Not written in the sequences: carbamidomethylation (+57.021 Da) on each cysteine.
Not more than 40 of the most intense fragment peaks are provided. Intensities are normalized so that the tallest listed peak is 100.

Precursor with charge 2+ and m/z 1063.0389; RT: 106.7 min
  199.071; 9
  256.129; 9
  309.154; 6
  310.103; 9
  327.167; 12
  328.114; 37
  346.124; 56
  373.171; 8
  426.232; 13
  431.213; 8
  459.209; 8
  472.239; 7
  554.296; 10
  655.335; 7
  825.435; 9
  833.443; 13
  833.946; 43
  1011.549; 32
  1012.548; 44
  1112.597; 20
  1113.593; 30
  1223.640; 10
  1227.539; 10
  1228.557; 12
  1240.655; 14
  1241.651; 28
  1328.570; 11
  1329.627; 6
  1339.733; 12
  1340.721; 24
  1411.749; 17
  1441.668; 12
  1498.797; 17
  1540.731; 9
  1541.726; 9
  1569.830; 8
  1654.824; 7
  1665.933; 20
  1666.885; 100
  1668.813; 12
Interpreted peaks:
1666.885 → y_16
346.124 → b_3
833.946 → y_16²⁺
328.114 → b_3-H2O
1011.549 → y_9
1241.651 → y_11
1340.721 → y_12
1112.597 → y_10
1498.797 → y_14
1411.749 → y_13
327.167 → internal-PASA
1223.640 → y_11-H2O
825.435 → y_16-NH3²⁺
199.071 → b_2-H2O
256.129 → internal-PAS
1569.830 → y_15
459.209 → b_4
Hits:
* ESEIPASAVQ(+0.98)TPSYGFSLLK: 30%
Measured neutral mass: 2124.063 Da

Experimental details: This one is from Cricetulus griseus. Recorded for this sample: strain: CHO-K1 (monoclonal antibody producing); material: cells; medium: SFM-II; treatment: temperature shift to 31 °C. Enzymatic digestion was performed using trypsin. Instrument = Orbitrap Eclipse; fragmentation = HCD.